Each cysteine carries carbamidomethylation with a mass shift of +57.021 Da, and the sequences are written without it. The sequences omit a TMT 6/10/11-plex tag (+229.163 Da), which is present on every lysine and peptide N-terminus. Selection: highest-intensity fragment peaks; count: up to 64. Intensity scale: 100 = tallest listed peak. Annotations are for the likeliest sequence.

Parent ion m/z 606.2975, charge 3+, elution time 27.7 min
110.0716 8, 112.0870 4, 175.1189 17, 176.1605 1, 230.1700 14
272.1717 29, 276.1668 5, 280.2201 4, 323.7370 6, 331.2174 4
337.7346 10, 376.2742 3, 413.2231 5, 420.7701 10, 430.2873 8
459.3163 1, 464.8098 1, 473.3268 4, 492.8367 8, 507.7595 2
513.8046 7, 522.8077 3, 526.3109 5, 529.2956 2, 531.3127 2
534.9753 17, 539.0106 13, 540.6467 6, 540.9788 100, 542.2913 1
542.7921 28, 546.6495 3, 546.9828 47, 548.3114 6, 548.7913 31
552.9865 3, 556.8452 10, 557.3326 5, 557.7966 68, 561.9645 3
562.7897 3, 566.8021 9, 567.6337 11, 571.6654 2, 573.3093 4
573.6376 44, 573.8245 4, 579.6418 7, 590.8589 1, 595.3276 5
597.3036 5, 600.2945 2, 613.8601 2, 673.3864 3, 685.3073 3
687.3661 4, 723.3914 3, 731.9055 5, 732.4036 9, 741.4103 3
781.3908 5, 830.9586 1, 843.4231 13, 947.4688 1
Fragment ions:
mz,ion
573.6376,precursor-H3PO4+++
175.1189,y1
230.1700,tag ion
420.7701,b4-H3PO4++
337.7346,b2++
110.0716,immonium H
513.8046,b6-H3PO4++
526.3109,y4
276.1668,y2
781.3908,y7-H3PO4
595.3276,y5-H3PO4
413.2231,y3
597.3036,b7-H3PO4++
112.0870,immonium R-NH3
562.7897,b6++
600.2945,precursor-H2O+++
Rank 1: KSPS(ph)ADS(ph)IHTR (probable, 90%) / KS(ph)PSADS(ph)IHTR (outside chance, 10%)
Molecular formula: C65[13C]8H125N19[15N]2O28P2
Intensity explained: 23%
Bonds covered: 6 of 10
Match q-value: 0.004
Source protein: Phosphatidylinositide phosphatase SAC2 (Inpp5f, Q8CDA1)
Location: 940-950
Order taken from the database: K1-S2, P3-D6

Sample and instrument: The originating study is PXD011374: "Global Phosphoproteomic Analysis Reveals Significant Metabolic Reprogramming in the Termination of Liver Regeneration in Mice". The sample derives from Mus musculus. Recorded for this sample: material: liver; extract: phosphopeptides (IMAC enrichment). Peptides were generated by digestion with trypsin. Data were collected with HCD fragmentation on Q Exactive Plus.